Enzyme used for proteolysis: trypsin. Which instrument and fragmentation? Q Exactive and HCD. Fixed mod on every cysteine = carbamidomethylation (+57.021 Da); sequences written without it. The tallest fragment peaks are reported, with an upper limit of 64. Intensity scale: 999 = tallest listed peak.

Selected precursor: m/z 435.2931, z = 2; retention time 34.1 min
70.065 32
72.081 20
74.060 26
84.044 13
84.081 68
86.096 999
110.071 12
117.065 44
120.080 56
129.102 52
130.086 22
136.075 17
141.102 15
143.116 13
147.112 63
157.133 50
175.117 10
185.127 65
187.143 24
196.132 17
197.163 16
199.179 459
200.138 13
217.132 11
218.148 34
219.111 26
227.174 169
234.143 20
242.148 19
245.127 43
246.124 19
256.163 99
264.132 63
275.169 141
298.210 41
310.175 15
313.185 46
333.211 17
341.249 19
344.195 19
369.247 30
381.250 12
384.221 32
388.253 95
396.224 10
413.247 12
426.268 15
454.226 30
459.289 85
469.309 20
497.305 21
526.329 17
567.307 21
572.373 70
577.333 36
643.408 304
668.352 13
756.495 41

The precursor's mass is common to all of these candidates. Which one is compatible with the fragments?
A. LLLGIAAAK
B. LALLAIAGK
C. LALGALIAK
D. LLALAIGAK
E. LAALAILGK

Choose D, LLALAIGAK.

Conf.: 99%
Fragment assignments: 84.081 (K-NH3 immonium), 86.096 (L/I immonium), 129.102 (y1-H2O), 130.086 (y1-NH3), 147.112 (y1), 157.133 (internal-LA-CO), 185.127 (internal-LA), 199.179 (a2), 200.138 (y2-H2O), 218.148 (y2), 227.174 (b2), 242.148 (internal-AIG), 256.163 (internal-ALA), 275.169 (y3), 298.210 (b3), 313.185 (internal-AIGA), 369.247 (internal-LALA), 388.253 (y4), 459.289 (y5), 572.373 (y6), 643.408 (y7), 756.495 (y8)